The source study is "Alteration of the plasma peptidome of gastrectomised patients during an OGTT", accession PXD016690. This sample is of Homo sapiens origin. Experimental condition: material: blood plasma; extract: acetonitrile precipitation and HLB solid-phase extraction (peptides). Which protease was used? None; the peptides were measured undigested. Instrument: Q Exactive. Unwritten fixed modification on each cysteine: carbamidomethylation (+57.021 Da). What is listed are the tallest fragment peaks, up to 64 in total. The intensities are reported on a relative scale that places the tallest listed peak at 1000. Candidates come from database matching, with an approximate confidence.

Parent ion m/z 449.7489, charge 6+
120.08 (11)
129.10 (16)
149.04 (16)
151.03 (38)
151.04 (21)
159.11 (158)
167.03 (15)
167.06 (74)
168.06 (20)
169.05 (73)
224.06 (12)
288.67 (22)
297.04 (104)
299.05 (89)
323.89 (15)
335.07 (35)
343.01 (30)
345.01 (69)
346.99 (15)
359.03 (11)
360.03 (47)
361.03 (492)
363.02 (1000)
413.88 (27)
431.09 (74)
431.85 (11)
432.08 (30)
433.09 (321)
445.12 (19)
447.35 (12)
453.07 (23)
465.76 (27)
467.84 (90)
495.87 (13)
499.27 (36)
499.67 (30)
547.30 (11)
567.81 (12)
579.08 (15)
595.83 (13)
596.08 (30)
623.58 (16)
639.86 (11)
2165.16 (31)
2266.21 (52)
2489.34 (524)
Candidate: SVQLTEKRMDKVGKYPKELRKC 90%
Chemical formula: C116H201N35O34S2
Precursor error: -0.7 ppm
Matched intensity: 22%
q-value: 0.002
Precursor neutral mass: 2692.450 Da
Identified fragments: {"a2": 159.11, "y4^2": 288.67, "y7^2": 465.76, "y8^2": 547.30, "y10^2": 639.86, "y17": 2165.16, "y18": 2266.21, "y20-18": 2489.34}